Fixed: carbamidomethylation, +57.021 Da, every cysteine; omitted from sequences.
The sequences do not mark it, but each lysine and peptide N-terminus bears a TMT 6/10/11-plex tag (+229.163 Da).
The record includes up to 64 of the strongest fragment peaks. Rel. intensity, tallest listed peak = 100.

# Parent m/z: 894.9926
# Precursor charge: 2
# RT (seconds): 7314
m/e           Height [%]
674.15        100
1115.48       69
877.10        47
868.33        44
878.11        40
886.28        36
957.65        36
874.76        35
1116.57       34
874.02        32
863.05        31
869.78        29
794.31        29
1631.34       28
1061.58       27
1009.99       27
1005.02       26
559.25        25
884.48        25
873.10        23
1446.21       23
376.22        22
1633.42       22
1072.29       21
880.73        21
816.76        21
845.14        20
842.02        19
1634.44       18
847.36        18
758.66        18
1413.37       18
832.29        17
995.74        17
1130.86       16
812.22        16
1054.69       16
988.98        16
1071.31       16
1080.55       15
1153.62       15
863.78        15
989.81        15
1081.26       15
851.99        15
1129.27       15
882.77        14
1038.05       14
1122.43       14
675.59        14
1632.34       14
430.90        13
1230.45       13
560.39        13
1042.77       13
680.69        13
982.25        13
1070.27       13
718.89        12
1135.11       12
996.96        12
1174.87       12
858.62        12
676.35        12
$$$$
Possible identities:
1. LSEDGTYTGFIK | high
Monoisotopic mass: 1787.9711 Da | Explained intensity: 28% | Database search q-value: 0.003 | Stretches of unproven order: L1-E3, G5-T6, T8-G9, F10-I11
Ion assignments:
376.22,y1+
559.25,b3+
674.15,b4+
794.31,y5+
832.29,b6+
886.28,precursor-H2O++
957.65,y6+
1115.48,y8+
1116.57,y8+ 13C
1153.62,b9+
1230.45,y9+

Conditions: Species listed for the study: Homo sapiens and Mus musculus. Recorded for this sample: material: hippocampus; tmt channels: Ubqln2 knockout and wild type littermates mixed; method: TMT10-plex SPS-MS3, Orbitrap Fusion; fraction: 10. The peptides result from digestion with trypsin. MS2 fragmentation method: CID. Fragment masses are of low resolution, good to about 0.5 m/z.